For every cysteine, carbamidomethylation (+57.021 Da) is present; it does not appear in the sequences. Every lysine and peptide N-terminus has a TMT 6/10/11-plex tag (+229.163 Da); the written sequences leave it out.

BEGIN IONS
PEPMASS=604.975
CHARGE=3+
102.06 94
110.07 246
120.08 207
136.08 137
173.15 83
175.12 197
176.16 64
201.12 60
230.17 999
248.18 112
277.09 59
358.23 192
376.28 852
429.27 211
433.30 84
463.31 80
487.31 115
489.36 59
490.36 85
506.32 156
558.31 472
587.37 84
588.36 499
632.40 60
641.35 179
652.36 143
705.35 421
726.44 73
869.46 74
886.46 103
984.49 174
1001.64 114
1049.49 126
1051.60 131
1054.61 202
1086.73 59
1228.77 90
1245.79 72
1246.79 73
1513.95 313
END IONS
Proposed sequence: QAEM(ox)LDDLM(ox)EK, almost certain, 99%
Chemical formula: C70[13C]8H131N15[15N]2O27S2
Intensity explained: 59%
Species: Homo sapiens
Order not shown by the fragments: L5-L8, M9-E10
Ion assignments: {"230.17": "whole tag", "376.28": "y1", "588.36": "y3-CH4SO", "558.31": "b3", "705.35": "b4", "429.27": "b2", "358.23": "b1", "641.35": "b4-CH4SO", "984.49": "b7-CH4SO", "652.36": "y3", "487.31": "y2-H2O", "102.06": "imm E", "869.46": "b6-CH4SO"}

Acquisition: Material from Homo sapiens was analysed. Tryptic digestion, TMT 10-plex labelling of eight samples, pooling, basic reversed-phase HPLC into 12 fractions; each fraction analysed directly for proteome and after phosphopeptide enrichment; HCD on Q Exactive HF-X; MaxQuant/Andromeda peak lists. Conditions of this sample: strain: iPSC line with NKX2-1 GFP and SFTPC tdTomato reporters; material: iPSC-derived alveolar epithelial type 2 cells; genotype: doxycycline-inducible KRAS G12D in AAVS1; extract: whole proteome; tmt mix: doxycycline vs vehicle. The proteins underwent trypsin digestion. MS/MS acquired on Q Exactive HF-X. Where isotope peaks gave a fragment's charge, it was converted to its singly charged m/z.